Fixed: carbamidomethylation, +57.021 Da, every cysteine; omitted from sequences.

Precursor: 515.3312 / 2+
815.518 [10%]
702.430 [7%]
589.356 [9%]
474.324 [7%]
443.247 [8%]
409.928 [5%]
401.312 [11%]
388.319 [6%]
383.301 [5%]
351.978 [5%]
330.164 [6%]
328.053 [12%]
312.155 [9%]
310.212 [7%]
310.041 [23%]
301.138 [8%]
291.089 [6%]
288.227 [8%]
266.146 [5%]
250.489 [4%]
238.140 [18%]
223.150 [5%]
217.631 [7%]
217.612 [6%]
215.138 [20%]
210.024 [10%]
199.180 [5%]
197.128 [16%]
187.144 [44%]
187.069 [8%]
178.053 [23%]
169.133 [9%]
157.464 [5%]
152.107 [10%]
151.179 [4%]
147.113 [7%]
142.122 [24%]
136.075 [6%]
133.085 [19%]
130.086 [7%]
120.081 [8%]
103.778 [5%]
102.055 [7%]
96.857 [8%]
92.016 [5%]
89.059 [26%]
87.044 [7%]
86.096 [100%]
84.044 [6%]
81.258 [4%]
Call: LTLLDTIIK 0.99
Modifications: none | Formula: C48H88N10O14 | Calculated monoisotopic mass: 1028.6481 Da | Matched intensity: 44% | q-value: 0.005 | Source protein: Outer dynein arm-docking complex subunit 2 (Odad2, B2RY50) | Location: 151-159 | Neutral mass: 1028.648 Da | Order not fixed by the main ion series: L1-T2, T6-I8
Peak labels: 86.096 -> imm. L/I, 187.144 -> a2, 215.138 -> b2, 197.128 -> b2-H2O, 815.518 -> y7, 589.356 -> y5, 312.155 -> LDT-H2O internal, 443.247 -> TLLD internal, 702.430 -> y6, 310.212 -> b3-H2O, 130.086 -> y1-NH3, 147.113 -> y1, 474.324 -> y4, 330.164 -> LDT internal

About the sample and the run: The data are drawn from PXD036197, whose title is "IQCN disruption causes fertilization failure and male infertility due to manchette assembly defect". The sample was sourced from Mus musculus. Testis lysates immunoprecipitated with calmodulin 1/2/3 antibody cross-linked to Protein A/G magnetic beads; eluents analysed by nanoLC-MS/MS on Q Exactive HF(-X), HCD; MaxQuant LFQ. Recorded for this sample: strain: C57BL/6J; material: testis; time: 8 weeks of age; extract: calmodulin immunoprecipitation eluate. Digestion enzyme: trypsin. Spectra were acquired on Q Exactive HF. Fragment peaks have been charge-reduced to 1+ wherever their charge could be determined.